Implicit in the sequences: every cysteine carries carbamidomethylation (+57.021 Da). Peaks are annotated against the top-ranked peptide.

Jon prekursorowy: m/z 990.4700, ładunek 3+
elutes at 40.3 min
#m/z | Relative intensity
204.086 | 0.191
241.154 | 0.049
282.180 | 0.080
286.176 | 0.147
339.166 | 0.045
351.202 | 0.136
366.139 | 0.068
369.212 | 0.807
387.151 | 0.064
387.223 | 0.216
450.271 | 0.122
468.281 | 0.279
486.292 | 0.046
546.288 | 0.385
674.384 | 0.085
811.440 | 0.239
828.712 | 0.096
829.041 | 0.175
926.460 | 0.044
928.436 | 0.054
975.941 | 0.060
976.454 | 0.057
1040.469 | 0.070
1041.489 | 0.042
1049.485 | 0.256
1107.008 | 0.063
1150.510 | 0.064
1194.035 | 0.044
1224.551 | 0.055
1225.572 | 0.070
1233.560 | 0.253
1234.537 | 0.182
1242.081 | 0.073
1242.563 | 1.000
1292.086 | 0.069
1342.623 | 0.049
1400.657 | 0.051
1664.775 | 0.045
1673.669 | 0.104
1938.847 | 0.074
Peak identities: 286.18 (b3+); 369.21 (b4-H2O+); 387.15 (PSSN(deam) internal); 387.22 (b4+); 468.28 (b5-H2O+); 486.29 (b5+); 546.29 (y5+); 674.38 (y6+); 811.44 (y7+); 926.46 (y8+); 928.44 (y25+++); 975.94 (y17++); 1040.47 (y18-H2O++); 1049.49 (y18++); 1107.01 (y19++); 1150.51 (y20++); 1194.04 (y21++); 1233.56 (y22-H2O++); 1242.56 (y22++); 1292.09 (y23++); 1342.62 (y24++); 1400.66 (y12+); 1664.78 (y14+)
Proposed peptide: SVVTVPSSN(deam)FGTQTYTCNVDHKPSNTK, high
Elemental formula: C126H197N35O46S; Precursor mass error: +0.3 ppm; Bond coverage: 15 of 26; Protein match: Immunoglobulin heavy constant gamma 2 (IGHG2, P01859); Protein's organism: Homo sapiens; Order not fixed by the main ion series: S1-V2, G11-Q13, T14-Y15, T16-V19, P23-K27

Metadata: The sample was obtained from Homo sapiens. Recorded for this sample: material: serum antibodies; clinical group: pemphigus; extract: desmoglein affinity column unbound fraction; method: LC-MS/MS, Q Exactive Plus. Dissociation method: HCD.